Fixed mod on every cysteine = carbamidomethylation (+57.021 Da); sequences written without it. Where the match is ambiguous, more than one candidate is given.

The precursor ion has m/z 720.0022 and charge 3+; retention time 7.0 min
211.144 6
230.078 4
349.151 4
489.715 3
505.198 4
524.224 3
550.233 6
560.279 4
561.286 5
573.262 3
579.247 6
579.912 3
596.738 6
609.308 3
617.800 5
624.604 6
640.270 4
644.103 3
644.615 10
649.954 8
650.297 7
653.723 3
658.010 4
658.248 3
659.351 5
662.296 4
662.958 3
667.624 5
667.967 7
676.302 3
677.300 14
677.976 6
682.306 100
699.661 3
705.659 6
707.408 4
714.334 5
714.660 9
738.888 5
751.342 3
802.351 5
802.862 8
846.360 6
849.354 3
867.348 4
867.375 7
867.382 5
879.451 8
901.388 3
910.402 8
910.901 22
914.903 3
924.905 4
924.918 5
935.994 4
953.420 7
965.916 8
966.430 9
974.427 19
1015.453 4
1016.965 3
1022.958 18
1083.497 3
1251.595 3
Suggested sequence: IPQSENPATAFQVQANNYK and a calcium ion in place of two protons (+37.947 Da), position not fixed by the fragments - 25%
Precursor neutral mass: 2156.985 Da
Fragment assignments:
| m/z | ion |
|---|---|
| 609.31 | y5 |
| 910.40 | y16++ |
| 974.43 | y17++ |
| 649.95 | y17+++ |
| 1022.96 | y18++ |
| 682.31 | y18+++ |
| 211.14 | b2 |
| 901.39 | y16-H2O++ |
| 965.92 | y17-NH3++ |
| 714.33 | prec-NH3+++ |

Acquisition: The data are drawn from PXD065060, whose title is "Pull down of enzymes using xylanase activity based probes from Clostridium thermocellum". Origin (species): Acetivibrio thermocellus DSM 2360. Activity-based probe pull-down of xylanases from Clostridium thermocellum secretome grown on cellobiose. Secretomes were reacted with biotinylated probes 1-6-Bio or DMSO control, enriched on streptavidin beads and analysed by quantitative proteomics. Conditions of this sample: strain: DSM 2360; material: secretome; medium: MTC medium with cellobiose. Digestion was done with trypsin. The peptides were measured on timsTOF HT.